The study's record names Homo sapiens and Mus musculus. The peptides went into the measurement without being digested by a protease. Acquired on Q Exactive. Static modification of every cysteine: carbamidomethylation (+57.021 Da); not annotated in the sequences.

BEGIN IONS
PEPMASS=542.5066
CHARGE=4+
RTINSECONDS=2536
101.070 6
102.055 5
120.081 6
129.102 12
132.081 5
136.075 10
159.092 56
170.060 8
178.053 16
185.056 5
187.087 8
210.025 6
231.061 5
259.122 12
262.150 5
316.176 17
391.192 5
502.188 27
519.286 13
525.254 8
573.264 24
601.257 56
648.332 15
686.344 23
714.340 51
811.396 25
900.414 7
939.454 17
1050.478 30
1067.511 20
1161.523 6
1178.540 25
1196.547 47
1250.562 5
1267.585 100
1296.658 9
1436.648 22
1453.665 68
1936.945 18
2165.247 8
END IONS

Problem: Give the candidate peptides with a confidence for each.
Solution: DDDRVIWAEQQYEKERS, 99%

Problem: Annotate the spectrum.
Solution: 101.070 is imm. Q, 102.055 is imm. E, 136.075 is imm. Y, 159.092 is imm. W, 231.061 is b2+, 262.150 is y2+, 391.192 is y3+, 502.188 is b4+, 519.286 is y4+, 525.254 is y8-H2O++, 573.264 is a5+, 601.257 is b5+, 648.332 is y5+, 686.344 is a6+, 714.340 is b6+, 811.396 is y6+, 900.414 is b7+, 939.454 is y7+, 1050.478 is y8-NH3+, 1067.511 is y8+, 1178.540 is y9-H2O+, 1196.547 is y9+, 1250.562 is y10-NH3+, 1267.585 is y10+, 1436.648 is y11-NH3+, 1453.665 is y11+, 1936.945 is y15+

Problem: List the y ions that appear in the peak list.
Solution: y2, y3, y4, y5, y6, y7, y8, y9, y10, y11 and y15.

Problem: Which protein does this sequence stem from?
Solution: Neuroendocrine convertase 1 (PCSK1, P29120, Homo sapiens), residues 92 to 108.

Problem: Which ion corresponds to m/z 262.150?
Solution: The peak at m/z 262.150 comes from y2+, that is, the last 2 residues (RS), charge 1+.

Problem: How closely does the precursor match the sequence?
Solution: The theoretical value, m/z 542.5067, yields a relative error of -0.2 ppm.